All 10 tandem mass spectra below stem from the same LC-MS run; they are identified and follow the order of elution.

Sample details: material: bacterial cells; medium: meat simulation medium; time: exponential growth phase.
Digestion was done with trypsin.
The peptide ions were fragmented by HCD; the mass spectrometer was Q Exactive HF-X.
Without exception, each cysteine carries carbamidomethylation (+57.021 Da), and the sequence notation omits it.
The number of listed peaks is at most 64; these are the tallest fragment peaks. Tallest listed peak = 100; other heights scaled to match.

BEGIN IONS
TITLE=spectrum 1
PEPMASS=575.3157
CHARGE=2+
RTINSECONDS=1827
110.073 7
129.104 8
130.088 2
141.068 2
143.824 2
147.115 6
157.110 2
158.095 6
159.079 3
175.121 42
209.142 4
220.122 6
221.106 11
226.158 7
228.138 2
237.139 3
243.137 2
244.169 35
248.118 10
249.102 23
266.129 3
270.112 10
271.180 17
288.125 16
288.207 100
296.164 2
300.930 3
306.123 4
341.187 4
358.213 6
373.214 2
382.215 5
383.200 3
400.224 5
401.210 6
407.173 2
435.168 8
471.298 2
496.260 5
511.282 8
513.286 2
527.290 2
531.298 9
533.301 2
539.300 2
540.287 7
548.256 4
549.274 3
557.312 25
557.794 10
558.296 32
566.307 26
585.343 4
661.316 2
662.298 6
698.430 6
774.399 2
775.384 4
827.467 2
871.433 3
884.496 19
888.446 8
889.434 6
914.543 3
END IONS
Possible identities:
* QHGELNLNPK: confident, 99%
Matched intensity: 38%
Source protein: Chromosomal replication initiator protein DnaA (dnaA, A0A1D2KLJ2)
Matched peaks:
  244.169 y2
  566.307 parent-H2O²⁺
  249.102 b2-NH3
  884.496 y8
  248.118 b2-H2O
  888.446 b8-H2O
  435.168 b4-NH3
  129.104 y1-H2O
  511.282 y9²⁺
  226.158 y2-H2O
  110.073 immonium H
  889.434 b8-NH3
  147.115 y1
  698.430 y6
  358.213 y3
  662.298 b6-NH3
  775.384 b7-NH3
  341.187 y3-NH3
  306.123 b3-NH3
  548.256 b5-NH3
  585.343 y5
  266.129 b2
  661.316 b6-H2O
  827.467 y7
  471.298 y4
  130.088 y1-NH3
  774.399 b7-H2O

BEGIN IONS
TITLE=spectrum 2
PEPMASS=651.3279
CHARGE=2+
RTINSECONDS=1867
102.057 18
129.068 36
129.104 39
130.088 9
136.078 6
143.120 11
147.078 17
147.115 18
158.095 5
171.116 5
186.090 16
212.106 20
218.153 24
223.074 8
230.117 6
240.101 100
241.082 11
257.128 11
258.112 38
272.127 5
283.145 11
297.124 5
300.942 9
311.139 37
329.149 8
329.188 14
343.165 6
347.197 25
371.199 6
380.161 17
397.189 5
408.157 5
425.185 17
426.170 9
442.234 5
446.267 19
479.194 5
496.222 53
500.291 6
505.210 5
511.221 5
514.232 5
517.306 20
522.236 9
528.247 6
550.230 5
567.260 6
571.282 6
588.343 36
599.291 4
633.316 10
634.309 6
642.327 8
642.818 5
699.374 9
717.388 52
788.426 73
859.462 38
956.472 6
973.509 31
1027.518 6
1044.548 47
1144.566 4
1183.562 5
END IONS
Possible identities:
* EQANAAEAAVEAK: confident, 99%
Matched intensity: 79%
Source protein: MapZ extracellular domain-containing protein (BTBSAS_10020, A0A2X0QWI5)
Matched peaks:
  240.101 b2-H2O
  788.426 y8
  496.222 b5-H2O
  717.388 y7
  1044.548 y11
  129.104 y1-H2O
  859.462 y9
  258.112 b2
  311.139 b3-H2O
  588.343 y6
  973.509 y10
  347.197 y3
  218.153 y2
  517.306 y5
  446.267 y4
  147.115 y1
  102.057 a1
  425.185 b4-H2O
  186.090 int AN
  329.188 y3-H2O
  241.082 b2-NH3
  143.120 int AV-CO
  257.128 int ANA
  130.088 y1-NH3
  699.374 y7-H2O
  426.170 b4-NH3
  642.327 parent-H2O²⁺
  329.149 b3
  1027.518 y11-NH3
  230.117 a2
  567.260 b6-H2O
  371.199 int EAAV
  343.165 int AAEA
  642.818 parent-NH3²⁺
  514.232 b5
  158.095 int AN-CO
  272.127 int AAE
  171.116 int AV

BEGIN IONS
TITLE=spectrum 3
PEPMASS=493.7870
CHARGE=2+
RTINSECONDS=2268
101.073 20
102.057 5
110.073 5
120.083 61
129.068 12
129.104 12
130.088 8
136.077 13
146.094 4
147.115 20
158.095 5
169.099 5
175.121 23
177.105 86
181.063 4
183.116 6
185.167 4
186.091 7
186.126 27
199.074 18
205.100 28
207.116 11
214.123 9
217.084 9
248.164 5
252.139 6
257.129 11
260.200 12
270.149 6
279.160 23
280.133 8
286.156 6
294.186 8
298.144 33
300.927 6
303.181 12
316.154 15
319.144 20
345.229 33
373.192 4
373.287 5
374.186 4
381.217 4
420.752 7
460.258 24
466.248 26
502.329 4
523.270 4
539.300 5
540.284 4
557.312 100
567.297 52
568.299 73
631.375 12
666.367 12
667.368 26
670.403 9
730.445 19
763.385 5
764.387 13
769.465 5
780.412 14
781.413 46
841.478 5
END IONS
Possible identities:
* AGQVEEIIK: probable, 90%
Matched intensity: 14%
Matched peaks:
  101.073 a2
  147.115 y1
  730.445 y6
  631.375 y5
  129.104 y1-H2O
  260.200 y2
  129.068 b2
  257.129 b3
  130.088 y1-NH3
  420.752 y7-H2O²⁺
  102.057 immonium E
  373.287 y3
  841.478 y7-NH3
  502.329 y4
Probable co-eluting peptide: GFNVTYGAR/2 at m/z 492.75, with y1 175.121, b2 205.100, y3 303.181, b3 319.144, y4 466.248, y5 567.297, y6 666.367, y7 780.412

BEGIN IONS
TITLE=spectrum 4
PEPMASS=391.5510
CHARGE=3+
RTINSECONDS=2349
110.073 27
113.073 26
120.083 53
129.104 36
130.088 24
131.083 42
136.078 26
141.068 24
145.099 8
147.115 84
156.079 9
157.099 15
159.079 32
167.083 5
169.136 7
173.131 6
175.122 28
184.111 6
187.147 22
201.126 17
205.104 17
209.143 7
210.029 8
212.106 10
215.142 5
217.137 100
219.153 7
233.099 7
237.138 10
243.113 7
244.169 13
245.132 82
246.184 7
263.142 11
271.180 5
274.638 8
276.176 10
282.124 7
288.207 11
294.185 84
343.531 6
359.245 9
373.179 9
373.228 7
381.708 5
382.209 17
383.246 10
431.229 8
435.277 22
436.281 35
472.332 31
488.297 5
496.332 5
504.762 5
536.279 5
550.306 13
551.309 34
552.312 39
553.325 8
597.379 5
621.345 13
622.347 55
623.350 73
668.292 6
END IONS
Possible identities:
* GSHFFTLHVK: confident, 99%
Matched intensity: 20%
Matched peaks:
  147.115 y1
  120.083 immonium F
  129.104 y1-H2O
  110.073 immonium H
  130.088 y1-NH3
  383.246 y3
  246.184 y2
  282.124 b3
  343.531 y8³⁺
  597.379 y5
  496.332 y4
  504.762 b9-H2O²⁺

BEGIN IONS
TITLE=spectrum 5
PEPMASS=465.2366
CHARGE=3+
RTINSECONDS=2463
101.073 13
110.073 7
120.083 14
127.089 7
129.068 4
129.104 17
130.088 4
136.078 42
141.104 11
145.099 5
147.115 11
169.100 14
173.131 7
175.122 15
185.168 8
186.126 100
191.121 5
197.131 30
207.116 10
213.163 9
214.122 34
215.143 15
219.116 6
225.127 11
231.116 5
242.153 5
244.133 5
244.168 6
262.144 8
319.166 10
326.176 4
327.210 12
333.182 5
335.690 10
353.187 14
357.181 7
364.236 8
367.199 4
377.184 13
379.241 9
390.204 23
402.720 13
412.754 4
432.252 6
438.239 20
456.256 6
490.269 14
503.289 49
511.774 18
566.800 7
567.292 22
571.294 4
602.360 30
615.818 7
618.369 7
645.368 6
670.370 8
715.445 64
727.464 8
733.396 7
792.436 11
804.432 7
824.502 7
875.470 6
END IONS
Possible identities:
* YAETHFEVLER: probable, 90%
Matched intensity: 13%
Matched peaks:
  136.078 immonium Y
  175.122 y1
  120.083 immonium F
  792.436 y6
  207.116 a2
  615.818 y10²⁺
  110.073 immonium H
  645.368 y5
  571.294 y9-H2O²⁺

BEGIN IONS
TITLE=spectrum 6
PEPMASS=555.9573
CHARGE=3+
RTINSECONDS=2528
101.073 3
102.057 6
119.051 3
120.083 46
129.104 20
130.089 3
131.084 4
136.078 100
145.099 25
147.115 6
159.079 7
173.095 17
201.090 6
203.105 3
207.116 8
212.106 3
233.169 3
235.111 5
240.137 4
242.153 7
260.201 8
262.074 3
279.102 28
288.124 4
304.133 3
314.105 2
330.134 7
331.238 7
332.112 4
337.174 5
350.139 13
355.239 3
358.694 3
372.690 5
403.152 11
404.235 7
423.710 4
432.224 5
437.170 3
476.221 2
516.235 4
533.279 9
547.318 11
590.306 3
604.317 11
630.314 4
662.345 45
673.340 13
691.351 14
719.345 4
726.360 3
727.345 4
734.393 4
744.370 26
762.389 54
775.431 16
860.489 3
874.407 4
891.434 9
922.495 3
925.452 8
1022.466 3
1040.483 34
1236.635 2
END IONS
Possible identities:
* TAEKAENFIDSEALK: confident, 99%
Matched intensity: 40%
Source protein: Gfo/Idh/MocA family oxidoreductase (BTBSAS_160018, A0A1D2KBP8)
Matched peaks:
  120.083 immonium F
  662.345 y6
  744.370 b7
  145.099 a2
  129.104 y1-H2O
  173.095 b2
  775.431 y7
  403.152 int DSEA
  547.318 y5
  891.434 b8
  260.201 y2
  331.238 y3
  147.115 y1
  102.057 immonium E
  630.314 b6
  332.112 int DSE
  288.124 int SEA
  874.407 b8-NH3
  130.089 y1-NH3
  922.495 y8
  314.105 int DSE-H2O
  1236.635 y11

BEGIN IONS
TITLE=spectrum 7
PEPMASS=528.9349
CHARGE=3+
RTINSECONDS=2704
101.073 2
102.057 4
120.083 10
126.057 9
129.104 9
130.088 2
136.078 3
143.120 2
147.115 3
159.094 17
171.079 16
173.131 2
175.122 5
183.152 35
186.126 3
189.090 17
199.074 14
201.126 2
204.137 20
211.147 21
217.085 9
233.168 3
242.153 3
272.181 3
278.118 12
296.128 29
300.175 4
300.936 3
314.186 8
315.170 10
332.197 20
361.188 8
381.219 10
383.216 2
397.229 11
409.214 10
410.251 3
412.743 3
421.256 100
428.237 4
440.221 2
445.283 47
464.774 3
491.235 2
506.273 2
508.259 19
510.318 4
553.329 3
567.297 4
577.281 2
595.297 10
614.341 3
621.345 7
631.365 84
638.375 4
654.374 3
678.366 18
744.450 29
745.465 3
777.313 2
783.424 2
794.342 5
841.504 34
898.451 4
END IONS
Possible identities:
* SDKYGENLGLFGER: probable, 90%
Matched intensity: 11%
Source protein: NADH:flavin oxidoreductase/NADH oxidase (yqjM, A0A1D2KKF0)
Matched peaks:
  508.259 y4
  678.366 y6
  120.083 immonium F
  361.188 y3
  621.345 y5
  175.122 y1
  794.342 b7
  102.057 immonium E
  136.078 immonium Y
  491.235 y4-NH3
  777.313 b7-NH3
Probable co-eluting peptide: ESPLWLQGK/2 at m/z 529.29, with y1 147.115, y2 204.137, b2 217.085, y3 332.197, y4 445.283, y5 631.365, y6 744.450, y7 841.504

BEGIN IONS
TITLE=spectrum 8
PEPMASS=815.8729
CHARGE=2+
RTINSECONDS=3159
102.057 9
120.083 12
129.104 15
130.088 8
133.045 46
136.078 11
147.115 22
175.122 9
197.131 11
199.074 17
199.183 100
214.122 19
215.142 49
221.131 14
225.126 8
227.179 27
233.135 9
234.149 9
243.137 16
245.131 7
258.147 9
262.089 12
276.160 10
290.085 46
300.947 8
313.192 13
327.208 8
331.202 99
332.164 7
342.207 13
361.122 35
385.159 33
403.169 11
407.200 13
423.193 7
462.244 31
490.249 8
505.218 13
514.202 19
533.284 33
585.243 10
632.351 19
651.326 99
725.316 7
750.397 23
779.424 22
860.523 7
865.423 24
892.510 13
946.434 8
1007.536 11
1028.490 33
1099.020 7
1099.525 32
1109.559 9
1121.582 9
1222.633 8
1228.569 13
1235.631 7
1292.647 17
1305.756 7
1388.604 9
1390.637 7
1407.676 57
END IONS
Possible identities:
* EICEAYDVPFMEK: confident, 99%
Matched intensity: 45%
Source protein: tRNA(Ile)-lysidine synthase (tilS, A0A1D2LGT6)
Matched peaks:
  651.326 y5
  215.142 a2
  133.045 immonium C(cam)
  361.122 int CEA
  385.159 b3-H2O
  1028.490 y8
  1099.525 y9
  865.423 y7
  750.397 y6
  147.115 y1
  514.202 b4-H2O
  243.137 b2
  129.104 y1-H2O
  1228.569 y10
  505.218 int PFME
  407.200 y3
  120.083 immonium F
  136.078 immonium Y
  403.169 b3
  276.160 y2
  585.243 b5-H2O
  258.147 y2-H2O
  102.057 a1
  1388.604 y11
  225.126 b2-H2O
  130.088 y1-NH3

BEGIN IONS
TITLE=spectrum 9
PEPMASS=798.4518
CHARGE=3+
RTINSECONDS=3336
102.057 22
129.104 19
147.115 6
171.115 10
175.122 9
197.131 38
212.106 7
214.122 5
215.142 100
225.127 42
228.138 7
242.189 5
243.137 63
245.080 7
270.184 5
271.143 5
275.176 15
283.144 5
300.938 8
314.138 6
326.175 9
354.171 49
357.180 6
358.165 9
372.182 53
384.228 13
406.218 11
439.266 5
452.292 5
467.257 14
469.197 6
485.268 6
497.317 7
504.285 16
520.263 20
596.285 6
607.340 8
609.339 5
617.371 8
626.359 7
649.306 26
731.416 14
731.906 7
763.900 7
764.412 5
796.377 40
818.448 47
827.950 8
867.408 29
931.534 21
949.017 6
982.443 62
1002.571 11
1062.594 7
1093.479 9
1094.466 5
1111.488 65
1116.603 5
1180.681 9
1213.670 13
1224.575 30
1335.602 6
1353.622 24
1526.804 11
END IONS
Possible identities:
* IGVNLELKPTDPNALSNITLDR: confident, 99%
Matched intensity: 27%
Matched peaks:
  818.448 y7
  102.057 immonium E
  931.534 y8
  504.285 y4
  731.416 y6
  384.228 b4
  1213.670 y11
  1002.571 y9
  1526.804 y14
  171.115 b2
  175.122 y1
  1180.681 b11
  827.950 y15²⁺
  617.371 y5
  607.340 y11²⁺
  763.900 y14²⁺
  626.359 b6
  731.906 b14²⁺
  497.317 b5
  1062.594 y19²⁺
  357.180 int NLE
  949.017 y17²⁺
  314.138 int PTD
  270.184 b3
  271.143 int GVN
  283.144 int PNA
  609.339 b6-NH3
  242.189 a3

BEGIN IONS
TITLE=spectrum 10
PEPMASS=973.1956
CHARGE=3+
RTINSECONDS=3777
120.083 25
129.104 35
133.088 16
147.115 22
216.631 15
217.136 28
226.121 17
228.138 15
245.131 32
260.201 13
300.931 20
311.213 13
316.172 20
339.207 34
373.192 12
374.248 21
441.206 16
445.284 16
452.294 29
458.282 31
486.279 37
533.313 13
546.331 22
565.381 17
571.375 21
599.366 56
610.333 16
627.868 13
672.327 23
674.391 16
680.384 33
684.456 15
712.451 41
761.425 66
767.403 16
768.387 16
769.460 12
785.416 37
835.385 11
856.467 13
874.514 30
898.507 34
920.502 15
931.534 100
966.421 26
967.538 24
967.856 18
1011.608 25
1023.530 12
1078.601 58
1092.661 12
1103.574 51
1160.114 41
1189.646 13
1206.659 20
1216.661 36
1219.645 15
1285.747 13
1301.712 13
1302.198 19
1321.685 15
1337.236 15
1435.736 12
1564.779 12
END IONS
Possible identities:
* FPAGLLIGEIKDVENDQFGLSQTANIK: probable, 95%
Matched intensity: 74%
Source protein: Cell shape-determining protein MreC (mreC, A0A1D2KDT8)
Matched peaks:
  931.534 y9
  761.425 y7
  1078.601 y10
  599.366 b6
  1103.574 y20²⁺
  1160.114 y21²⁺
  712.451 b7
  486.279 b5
  1216.661 y22²⁺
  129.104 y1-H2O
  898.507 b9
  339.207 int PAGL
  245.131 b2
  458.282 a5
  874.514 y8
  452.294 int PAGLL
  217.136 a2
  120.083 immonium F
  1011.608 b10
  147.115 y1
  546.331 y5
  374.248 y3
  316.172 b3
  1206.659 y11
  226.121 int PAG
  565.381 int PAGLLI
  674.391 y6
  445.284 y4
  1321.685 y12
  228.138 int NI
  920.502 b17²⁺
  684.456 a7
  1337.236 y25²⁺
  627.868 b12²⁺
  1189.646 y11-NH3
  856.467 b16²⁺
  1301.712 y24²⁺
  260.201 y2
  373.192 b4
  1435.736 y13
  769.460 b8
  1564.779 y14